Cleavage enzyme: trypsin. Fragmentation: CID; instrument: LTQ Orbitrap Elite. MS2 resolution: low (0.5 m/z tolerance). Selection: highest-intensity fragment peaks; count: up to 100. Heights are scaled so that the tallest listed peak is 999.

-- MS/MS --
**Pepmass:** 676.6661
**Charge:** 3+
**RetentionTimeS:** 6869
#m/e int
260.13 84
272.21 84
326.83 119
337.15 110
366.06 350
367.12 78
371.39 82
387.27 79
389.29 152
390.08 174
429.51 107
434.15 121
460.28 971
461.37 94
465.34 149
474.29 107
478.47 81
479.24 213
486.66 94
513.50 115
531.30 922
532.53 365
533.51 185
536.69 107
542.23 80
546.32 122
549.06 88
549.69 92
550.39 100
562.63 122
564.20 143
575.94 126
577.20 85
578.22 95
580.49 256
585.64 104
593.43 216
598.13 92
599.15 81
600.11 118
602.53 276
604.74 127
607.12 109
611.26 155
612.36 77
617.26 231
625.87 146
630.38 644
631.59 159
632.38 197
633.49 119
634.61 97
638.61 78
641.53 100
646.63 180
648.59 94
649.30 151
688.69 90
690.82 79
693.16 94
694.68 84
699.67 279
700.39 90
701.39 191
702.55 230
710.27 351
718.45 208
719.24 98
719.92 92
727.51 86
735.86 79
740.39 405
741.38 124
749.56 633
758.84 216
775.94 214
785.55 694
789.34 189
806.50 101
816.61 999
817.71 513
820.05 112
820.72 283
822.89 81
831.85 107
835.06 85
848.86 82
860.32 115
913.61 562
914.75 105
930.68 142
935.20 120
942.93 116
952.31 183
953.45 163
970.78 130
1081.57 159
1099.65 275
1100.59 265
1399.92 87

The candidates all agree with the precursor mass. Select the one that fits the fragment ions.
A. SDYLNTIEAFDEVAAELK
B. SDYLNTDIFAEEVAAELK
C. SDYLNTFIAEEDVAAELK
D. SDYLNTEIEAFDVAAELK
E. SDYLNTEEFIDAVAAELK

(E)
Matched b and y ions: 15 for A, 13 for B, 13 for C, 15 for D and 19 for E.

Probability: 99%
Ions assigned: 816.61: y8 | 460.28: y4 | 531.30: y5 | 630.38: y6 | 749.56: b13++ | 913.61: y16++ | 817.71: y8 M+1 | 740.39: b13-H2O++ | 366.06: b3 | 479.24: b4 | 718.45: y13++ | 701.39: y7 | 952.31: b8 | 389.29: y3 | 465.34: y9++ | 831.85: y15++ | 550.39: b9++ | 461.37: y4 M+1 | 260.13: y2 | 690.82: b12-H2O++ | 367.12: b3 M+1